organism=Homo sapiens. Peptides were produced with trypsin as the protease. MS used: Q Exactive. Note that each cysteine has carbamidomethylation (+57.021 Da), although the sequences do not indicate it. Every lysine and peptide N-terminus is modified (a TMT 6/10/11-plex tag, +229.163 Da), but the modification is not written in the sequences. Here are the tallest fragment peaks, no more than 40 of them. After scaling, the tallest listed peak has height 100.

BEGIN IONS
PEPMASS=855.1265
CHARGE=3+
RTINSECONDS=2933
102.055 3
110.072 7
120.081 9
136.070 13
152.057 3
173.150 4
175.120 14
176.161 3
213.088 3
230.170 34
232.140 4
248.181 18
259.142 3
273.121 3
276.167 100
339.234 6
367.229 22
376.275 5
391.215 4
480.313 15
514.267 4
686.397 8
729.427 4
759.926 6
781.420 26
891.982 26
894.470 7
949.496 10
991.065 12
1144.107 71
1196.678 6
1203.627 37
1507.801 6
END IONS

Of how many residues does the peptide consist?
17 residues long.

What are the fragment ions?
276.167 = y2, 230.170 = intact tag, 891.982 = y13^2+, 781.420 = b4, 367.229 = b1, 480.313 = b2, 175.120 = y1, 949.496 = y14^2+, 120.081 = imm F, 686.397 = y10^2+, 110.072 = imm H, 759.926 = y11^2+, 339.234 = a1, 514.267 = b6-H2O^2+, 391.215 = b4^2+, 102.055 = imm E, 259.142 = y2-NH3

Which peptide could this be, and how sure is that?
1) HLWDYTFGPEKLNIDTR 0.99

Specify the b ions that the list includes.
b1, b2 and b4.

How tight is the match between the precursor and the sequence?
Taking 855.1285 as the calculated m/z, the error equals -2.3 ppm.

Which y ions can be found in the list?
y1, y2, y10, y11, y13 and y14.

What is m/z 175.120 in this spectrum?
Assignment for m/z 175.120: y1, i.e. the last residue (R), charge 1+.